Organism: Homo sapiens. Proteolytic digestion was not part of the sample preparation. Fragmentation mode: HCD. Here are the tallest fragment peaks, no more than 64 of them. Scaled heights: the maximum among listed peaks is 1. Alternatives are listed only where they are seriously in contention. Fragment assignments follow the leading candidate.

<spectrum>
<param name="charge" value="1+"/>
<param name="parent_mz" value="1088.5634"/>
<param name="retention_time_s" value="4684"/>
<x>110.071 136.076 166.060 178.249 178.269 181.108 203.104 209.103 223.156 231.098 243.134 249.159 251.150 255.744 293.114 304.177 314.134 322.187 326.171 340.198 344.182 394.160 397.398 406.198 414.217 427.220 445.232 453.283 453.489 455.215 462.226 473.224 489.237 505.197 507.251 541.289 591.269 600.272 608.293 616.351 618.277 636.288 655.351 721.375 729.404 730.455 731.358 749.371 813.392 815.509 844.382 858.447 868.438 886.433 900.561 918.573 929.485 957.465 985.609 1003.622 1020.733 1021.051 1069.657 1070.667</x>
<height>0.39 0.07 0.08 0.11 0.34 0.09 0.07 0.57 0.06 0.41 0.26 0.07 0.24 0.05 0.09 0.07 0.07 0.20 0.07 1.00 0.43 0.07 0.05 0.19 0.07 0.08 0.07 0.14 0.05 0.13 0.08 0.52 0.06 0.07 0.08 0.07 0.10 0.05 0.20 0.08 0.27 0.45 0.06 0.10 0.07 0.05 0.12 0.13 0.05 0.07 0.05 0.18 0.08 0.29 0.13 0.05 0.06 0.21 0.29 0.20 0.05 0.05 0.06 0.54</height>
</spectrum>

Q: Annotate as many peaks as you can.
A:
y3 +HAL: 340.198
y4 +I: 453.283
y5 +Y: 616.351
b2 +TE: 231.098
b3 +L: 344.182
b4 +E: 473.224
b5 +Y: 636.288
b6 +I: 749.371
b7 +H: 886.433
b8 +A: 957.465
y3-H2O: 322.187
b4-H2O: 455.215
b5-H2O: 618.277
b6-H2O: 731.358
a2: 203.104
a4: 445.232
a5: 608.293
a6: 721.375
internal-HA-CO: 181.108
internal-HA: 209.103
internal-IH-CO: 223.156
internal-EL: 243.134
internal-IH: 251.150
internal-EY: 293.114
internal-LEY: 406.198
internal-YIH: 414.217
imm(H): 110.071
imm(Y): 136.076

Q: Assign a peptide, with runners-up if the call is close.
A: TELEYIHAL
Chance of being right: 0.99
Lower-ranked matches: nothing close

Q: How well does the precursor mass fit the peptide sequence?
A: Calc. m/z 1088.5623, error +1.1 ppm.